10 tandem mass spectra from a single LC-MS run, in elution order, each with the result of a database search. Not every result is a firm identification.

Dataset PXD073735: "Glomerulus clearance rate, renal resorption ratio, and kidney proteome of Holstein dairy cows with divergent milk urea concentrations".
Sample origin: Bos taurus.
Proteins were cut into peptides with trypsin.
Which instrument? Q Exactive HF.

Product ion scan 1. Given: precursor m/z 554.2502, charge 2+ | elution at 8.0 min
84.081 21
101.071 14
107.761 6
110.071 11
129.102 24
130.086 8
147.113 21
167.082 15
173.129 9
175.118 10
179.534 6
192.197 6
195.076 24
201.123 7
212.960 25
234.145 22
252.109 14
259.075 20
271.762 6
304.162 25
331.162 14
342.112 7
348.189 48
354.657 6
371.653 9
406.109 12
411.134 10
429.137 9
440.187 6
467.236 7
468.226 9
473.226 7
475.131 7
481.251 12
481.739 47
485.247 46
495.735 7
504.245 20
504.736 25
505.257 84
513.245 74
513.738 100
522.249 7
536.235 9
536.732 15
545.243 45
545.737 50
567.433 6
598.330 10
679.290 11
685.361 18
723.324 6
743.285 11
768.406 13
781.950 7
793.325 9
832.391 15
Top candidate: QM[Oxidation]M[Oxidation]SIHNSK
Certainty: very high
Also possible: none
Elemental formula: C43H74N14O16S2; Residues the ladder does not order: Q1-M2
Matched peaks:
- 147.11: y1
- 234.15: y2
- 348.19: y3
- 485.25: y4
- 598.33: y5
- 685.36: y6
- 832.39: y7
- 129.10: y1-H2O
- 130.09: y1-NH3
- 331.16: y3-NH3
- 467.24: y4-H2O
- 468.23: y4-NH3
- 259.08: b2-NH3
- 406.11: b3-NH3
- 743.29: b6-NH3
- 371.65: b6-H2O^2
- 101.07: a1
- 522.25: p-CH4SO^2
- 545.24: p-H2O^2
- 545.74: p-NH3^2
- 84.08: imm(K-NH3)
- 110.07: imm(H)

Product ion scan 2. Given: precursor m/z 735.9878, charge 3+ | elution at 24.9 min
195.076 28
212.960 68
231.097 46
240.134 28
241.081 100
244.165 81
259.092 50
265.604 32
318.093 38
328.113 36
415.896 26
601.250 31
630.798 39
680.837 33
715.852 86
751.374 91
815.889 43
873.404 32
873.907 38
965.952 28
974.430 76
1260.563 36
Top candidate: EESDDEAAVEEEEDEKKPK
Certainty: high
Also possible: none
Elemental formula: C89H140N22O43; Residues the ladder does not order: S3-D4, A8-V9, E10-K17, P18-K19
Matched peaks:
- 244.17: y2
- 630.80: y10^2
- 715.85: y12^2
- 751.37: y13^2
- 815.89: y14^2
- 873.40: y15^2
- 974.43: y17^2
- 259.09: b2
- 241.08: b2-H2O
- 328.11: b3-H2O
- 231.10: a2
- 318.09: internal SDD
- 873.91: y15^2 13C

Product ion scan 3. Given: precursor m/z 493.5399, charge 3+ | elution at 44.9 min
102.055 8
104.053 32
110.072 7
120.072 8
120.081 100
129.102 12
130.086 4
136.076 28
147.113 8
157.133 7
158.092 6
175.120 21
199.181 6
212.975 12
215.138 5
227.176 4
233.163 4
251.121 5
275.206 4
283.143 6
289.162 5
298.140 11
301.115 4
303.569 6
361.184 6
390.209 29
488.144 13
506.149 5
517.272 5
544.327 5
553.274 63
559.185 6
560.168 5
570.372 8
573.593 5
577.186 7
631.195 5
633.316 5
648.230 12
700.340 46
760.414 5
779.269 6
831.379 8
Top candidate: EM[Oxidation]NDAAMFYTNR
Certainty: very high
Also possible: none
Elemental formula: C61H91N17O22S2; Residues the ladder does not order: E1-D4
Matched peaks:
- 175.12: y1
- 289.16: y2
- 390.21: y3
- 553.27: y4
- 700.34: y5
- 831.38: y6
- 506.15: b4
- 577.19: b5
- 648.23: b6
- 779.27: b7
- 158.09: y1-NH3
- 488.14: b4-H2O
- 559.19: b5-H2O
- 560.17: b5-NH3
- 631.20: b6-NH3
- 102.06: a1
- 301.12: internal NDA
- 104.05: imm(M)
- 120.08: imm(F)
- 136.08: imm(Y)

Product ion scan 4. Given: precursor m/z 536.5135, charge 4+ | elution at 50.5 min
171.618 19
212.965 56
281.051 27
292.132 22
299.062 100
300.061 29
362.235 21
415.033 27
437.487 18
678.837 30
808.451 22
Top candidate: QTIDNSQGAYQEAFDISKK
Certainty: low
Also possible: none
Matched peaks:
- 362.24: y3
- 808.45: y7
- 678.84: y12^2

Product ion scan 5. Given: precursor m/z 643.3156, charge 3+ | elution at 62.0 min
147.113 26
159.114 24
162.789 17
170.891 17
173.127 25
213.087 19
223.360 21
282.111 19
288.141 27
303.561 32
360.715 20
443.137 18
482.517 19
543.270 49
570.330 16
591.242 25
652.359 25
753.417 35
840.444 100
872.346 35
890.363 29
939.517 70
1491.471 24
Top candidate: LC[Propionamide]SESPDSVVSTTGFSIK
Certainty: high
Also possible: none
Elemental formula: C82H134N20O31S; Residues the ladder does not order: L1-C2, S3-S5, P6-S8, T13-I17
Matched peaks:
- 147.11: y1
- 652.36: y6
- 753.42: y7
- 840.44: y8
- 939.52: y9
- 288.14: b2
- 591.24: b5
- 890.36: b8
- 872.35: b8-H2O
- 213.09: internal PD

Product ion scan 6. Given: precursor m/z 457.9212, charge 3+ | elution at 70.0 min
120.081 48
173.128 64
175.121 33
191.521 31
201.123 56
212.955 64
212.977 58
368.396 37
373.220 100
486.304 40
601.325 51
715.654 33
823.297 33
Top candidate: SLADLTAVDIPTR
Certainty: high
Also possible: none
Elemental formula: C59H102N16O21; Residues the ladder does not order: S1-L2, A3-T6, A7-D9, P11-T12
Matched peaks:
- 175.12: y1
- 373.22: y3
- 486.30: y4
- 201.12: b2
- 601.33: b6
- 173.13: a2

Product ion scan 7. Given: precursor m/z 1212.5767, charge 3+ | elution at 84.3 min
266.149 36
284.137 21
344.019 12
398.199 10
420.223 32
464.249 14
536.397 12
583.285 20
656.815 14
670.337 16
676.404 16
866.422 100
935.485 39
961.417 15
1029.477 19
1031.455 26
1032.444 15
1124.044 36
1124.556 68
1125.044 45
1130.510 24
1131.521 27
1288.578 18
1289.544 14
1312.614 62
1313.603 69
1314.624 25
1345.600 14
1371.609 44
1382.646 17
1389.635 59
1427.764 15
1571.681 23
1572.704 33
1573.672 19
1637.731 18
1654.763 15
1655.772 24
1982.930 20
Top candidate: DLDFSTSHGAVSATPPAPTLVSGDPWYPWYSWK
Certainty: high
Also possible: none
Elemental formula: C171H235N39O50; Residues the ladder does not order: D1-A10, S12-A13, P15-A17, P18-V21, S22-D24, P25-W26, P28-W29, S31-K33
Matched peaks:
- 420.22: y3
- 583.29: y4
- 866.42: y6
- 1029.48: y7
- 1312.61: y9
- 656.82: y9^2
- 1571.68: y12
- 1124.04: y19^2
- 1031.46: b10
- 1130.51: b11
- 1288.58: b13
- 1389.64: b14
- 1654.76: b17
- 1371.61: b14-H2O
- 266.15: internal PPA
- 284.14: internal PW
- 464.25: internal PPAPT
- 1131.52: b11 13C
- 1655.77: b17 13C

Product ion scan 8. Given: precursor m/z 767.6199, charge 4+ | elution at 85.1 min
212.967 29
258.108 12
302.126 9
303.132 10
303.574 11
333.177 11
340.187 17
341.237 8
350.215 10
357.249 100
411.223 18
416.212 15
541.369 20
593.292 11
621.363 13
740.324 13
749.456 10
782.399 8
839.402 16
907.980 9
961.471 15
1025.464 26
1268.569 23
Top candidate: STNLLAAETASLEEQLQGWGEVM[Oxidation]LM[Oxidation]ADK
Certainty: high
Also possible: none
Elemental formula: C130H211N33O48S2; Residues the ladder does not order: S1-N3, L5-Q17, G18-W19, G20-E21, L24-M25, A26-K28
Matched peaks:
- 333.18: y3
- 593.29: y5
- 740.32: y6
- 839.40: y7
- 1025.46: y9
- 1268.57: y11
- 303.13: b3
- 416.21: b4
- 961.47: y9-CH4SO
- 782.40: b8-H2O

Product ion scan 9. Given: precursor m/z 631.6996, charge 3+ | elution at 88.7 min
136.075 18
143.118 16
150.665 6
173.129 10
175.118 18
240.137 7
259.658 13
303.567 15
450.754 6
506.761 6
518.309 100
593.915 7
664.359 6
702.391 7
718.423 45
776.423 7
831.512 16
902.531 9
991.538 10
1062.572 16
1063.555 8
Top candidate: GLVEKLTSYALSIPFVR
Certainty: high
Also possible: none
Elemental formula: C89H145N21O24; Residues the ladder does not order: G1-Y9, S12-I13, P14-V16
Matched peaks:
- 175.12: y1
- 518.31: y4
- 259.66: y4^2
- 718.42: y6
- 831.51: y7
- 902.53: y8
- 991.54: b9
- 1062.57: b10
- 143.12: a2
- 136.08: imm(Y)

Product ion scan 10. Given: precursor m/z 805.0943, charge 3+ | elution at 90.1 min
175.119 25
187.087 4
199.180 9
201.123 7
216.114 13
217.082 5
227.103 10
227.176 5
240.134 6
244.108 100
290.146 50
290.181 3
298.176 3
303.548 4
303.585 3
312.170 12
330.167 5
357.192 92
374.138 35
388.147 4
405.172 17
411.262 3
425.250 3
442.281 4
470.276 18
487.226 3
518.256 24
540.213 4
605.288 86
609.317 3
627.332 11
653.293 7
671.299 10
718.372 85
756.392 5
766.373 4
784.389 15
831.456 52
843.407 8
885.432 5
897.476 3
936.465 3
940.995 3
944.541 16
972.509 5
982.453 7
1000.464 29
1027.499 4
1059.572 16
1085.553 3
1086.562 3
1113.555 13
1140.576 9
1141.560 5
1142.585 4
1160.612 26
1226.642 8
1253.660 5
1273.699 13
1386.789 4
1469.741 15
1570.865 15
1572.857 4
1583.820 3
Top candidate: GWILPEM[Oxidation]PSLITDILLSLDDR
Certainty: very high
Also possible: none
Elemental formula: C109H177N25O34S; Residues the ladder does not order: G1-W2, P5-M7, P8-S9
Matched peaks:
- 175.12: y1
- 290.15: y2
- 405.17: y3
- 518.26: y4
- 605.29: y5
- 718.37: y6
- 831.46: y7
- 944.54: y8
- 1059.57: y9
- 1160.61: y10
- 1273.70: y11
- 1386.79: y12
- 1570.87: y14
- 972.51: y17^2
- 244.11: b2
- 357.19: b3
- 470.28: b4
- 843.41: b7
- 1027.50: b9
- 1140.58: b10
- 1253.66: b11
- 1469.74: b13
- 388.15: y3-NH3
- 216.11: a2
- 442.28: a4
- 199.18: internal IL-CO
- 201.12: internal SL
- 217.08: internal TD
- 227.10: internal PE
- 227.18: internal IL
- 298.18: internal PSL
- 330.17: internal ITD
- 374.14: internal PEM[Oxidation]
- 411.26: internal PSLI
- 487.23: internal LPEM[Oxidation]
- 627.33: internal PSLITD